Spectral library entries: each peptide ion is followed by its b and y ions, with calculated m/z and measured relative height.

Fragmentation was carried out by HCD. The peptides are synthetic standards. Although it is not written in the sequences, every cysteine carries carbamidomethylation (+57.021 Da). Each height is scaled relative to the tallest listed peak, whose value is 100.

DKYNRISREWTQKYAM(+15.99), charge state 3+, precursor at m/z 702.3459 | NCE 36
166.05 = 100 (y1+)
237.09 = 58 (y2+)
244.13 = 7 (b2+)
400.15 = 8 (y3+)
407.19 = 3 (b3+)
517.28 = 8 (b8++)
528.25 = 5 (y4+)
581.80 = 7 (b9++)
674.84 = 4 (b10++)
677.34 = 4 (b5+)
714.85 = 3 (y11++)
725.37 = 12 (b11++)
757.35 = 3 (y6+)
789.39 = 43 (b12++)
790.42 = 6 (b6+)
853.44 = 94 (b13++)
877.45 = 4 (b7+)
934.97 = 19 (b14++)
970.49 = 10 (b15++)

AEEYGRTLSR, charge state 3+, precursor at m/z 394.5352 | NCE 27
175.12 = 4 (y1+)
201.09 = 13 (b2+)
262.15 = 3 (y2+)
345.21 = 10 (y6++)
375.24 = 1 (y3+)
426.74 = 32 (y7++)
476.28 = 4 (y4+)
491.26 = 100 (y8++)
555.78 = 45 (y9++)

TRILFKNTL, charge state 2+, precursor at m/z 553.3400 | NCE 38
132.10 = 9 (y1+)
233.15 = 29 (y2+)
258.16 = 23 (b2+)
316.20 = 1 (b5++)
347.19 = 2 (y3+)
371.24 = 15 (b3+)
380.25 = 7 (b6++)
437.27 = 43 (b7++)
475.29 = 6 (y4+)
484.32 = 56 (b4+)
487.79 = 18 (b8++)
622.36 = 3 (y5+)
631.39 = 90 (b5+)
735.44 = 1 (y6+)
759.49 = 100 (b6+)
873.53 = 24 (b7+)